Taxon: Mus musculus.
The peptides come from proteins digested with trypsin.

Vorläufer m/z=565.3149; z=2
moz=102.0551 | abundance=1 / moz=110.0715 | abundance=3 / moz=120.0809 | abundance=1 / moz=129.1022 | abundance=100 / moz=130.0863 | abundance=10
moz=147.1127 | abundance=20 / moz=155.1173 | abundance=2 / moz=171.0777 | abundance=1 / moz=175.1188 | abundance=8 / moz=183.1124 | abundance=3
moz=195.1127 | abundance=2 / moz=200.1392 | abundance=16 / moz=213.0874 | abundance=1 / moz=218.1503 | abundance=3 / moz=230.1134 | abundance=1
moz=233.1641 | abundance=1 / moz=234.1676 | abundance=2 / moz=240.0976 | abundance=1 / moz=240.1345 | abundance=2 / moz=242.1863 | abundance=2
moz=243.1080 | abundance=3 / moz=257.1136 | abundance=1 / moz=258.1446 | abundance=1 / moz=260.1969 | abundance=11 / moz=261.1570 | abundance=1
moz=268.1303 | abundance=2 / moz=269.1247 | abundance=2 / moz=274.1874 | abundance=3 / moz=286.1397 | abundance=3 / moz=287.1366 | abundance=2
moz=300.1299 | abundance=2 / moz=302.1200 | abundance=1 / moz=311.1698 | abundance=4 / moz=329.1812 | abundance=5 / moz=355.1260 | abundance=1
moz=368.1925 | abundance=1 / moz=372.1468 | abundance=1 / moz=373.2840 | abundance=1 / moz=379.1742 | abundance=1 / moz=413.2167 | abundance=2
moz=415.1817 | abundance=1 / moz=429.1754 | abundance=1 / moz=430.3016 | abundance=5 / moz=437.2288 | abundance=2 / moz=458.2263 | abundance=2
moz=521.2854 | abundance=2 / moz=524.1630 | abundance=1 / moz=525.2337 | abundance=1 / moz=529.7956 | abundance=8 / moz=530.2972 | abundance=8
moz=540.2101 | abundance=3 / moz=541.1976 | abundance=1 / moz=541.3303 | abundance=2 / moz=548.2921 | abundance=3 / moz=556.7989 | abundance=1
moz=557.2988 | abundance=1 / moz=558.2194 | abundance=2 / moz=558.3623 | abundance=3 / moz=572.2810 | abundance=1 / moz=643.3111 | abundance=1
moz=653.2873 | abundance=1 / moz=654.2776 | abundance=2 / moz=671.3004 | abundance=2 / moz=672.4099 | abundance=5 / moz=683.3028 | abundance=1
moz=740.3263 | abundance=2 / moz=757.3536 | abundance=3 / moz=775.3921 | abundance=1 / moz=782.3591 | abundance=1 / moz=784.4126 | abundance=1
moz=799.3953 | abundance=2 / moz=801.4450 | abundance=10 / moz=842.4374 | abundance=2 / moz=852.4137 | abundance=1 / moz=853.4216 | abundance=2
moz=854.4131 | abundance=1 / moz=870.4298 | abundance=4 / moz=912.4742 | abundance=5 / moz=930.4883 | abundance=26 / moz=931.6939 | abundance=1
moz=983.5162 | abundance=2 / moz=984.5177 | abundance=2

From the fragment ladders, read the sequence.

The 2+ precursor at m/z 565.3149 corresponds to a neutral mass of 1128.615 Da.

y series read C-terminus first; origin at water plus a proton (19.018):
y1 147.1127: +128.0949 = K
y2 260.1969: +113.0842 = L/I
y3 373.2840: +113.0871 = L/I
y4 430.3016: +57.0176 = G
y5 558.3623: +128.0607 = Q
y6 672.4099: +114.0476 = N
y7 801.4450: +129.0351 = E
y8 930.4883: +129.0433 = E
Difference between MH+ and the last y ion: 199.13 = a gap that fits A + K (order open)

b series (read from the N-terminus; start 1.007, a proton):
b2 200.1392: +199.1319 = a gap that fits A + K (order open)
b3 329.1812: +129.0420 = E
b4 458.2263: +129.0451 = E
b? 757.3536: +299.1273 = residues not identified by this step
b? 870.4298: +113.0762 = L/I
b? 983.5162: +113.0864 = L/I
What is left from the last b ion to MH+ less water: 128.10 = K

What the steps support is (199.1319 Da)EENQGLLK; they leave the rest open. L = Leu or Ile.

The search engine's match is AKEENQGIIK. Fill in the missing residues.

199.1319: AK, 199.132 by calculation
Its calculated mass is 1128.614 Da, and the precursor gives 1128.615.

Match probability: 0.99
Labelled peaks: y1 = 147.1127 | y2 = 260.1969 | y3 = 373.2840 | y4 = 430.3016 | y5 = 558.3623 | y6 = 672.4099 | y7 = 801.4450 | y8 = 930.4883 | y9++ = 529.7956 | b2 = 200.1392 | b3 = 329.1812 | b4 = 458.2263 | b7 = 757.3536 | b7++ = 379.1742 | b8 = 870.4298 | b9 = 983.5162 | y1-H2O = 129.1022 | y1-NH3 = 130.0863 | y2-H2O = 242.1863 | y5-NH3 = 541.3303 | y7-NH3 = 784.4126 | y8-H2O = 912.4742 | y9-NH3++ = 521.2854 | b2-NH3 = 183.1124 | b3-H2O = 311.1698 | b6-NH3 = 683.3028 | b7-NH3 = 740.3263 | b8-H2O = 852.4137 | a8 = 842.4374 | precursor-NH3++ = 556.7989 | internal-KE-H2O = 240.1345 | internal-NQ = 243.1080 | internal-KE = 258.1446 | internal-NQG = 300.1299 | internal-NQGI = 413.2167 | internal-ENQG = 429.1754 | imm. E = 102.0551 | y9++ M+1 = 530.2972 | precursor-NH3++ M+1 = 557.2988 | b9 M+1 = 984.5177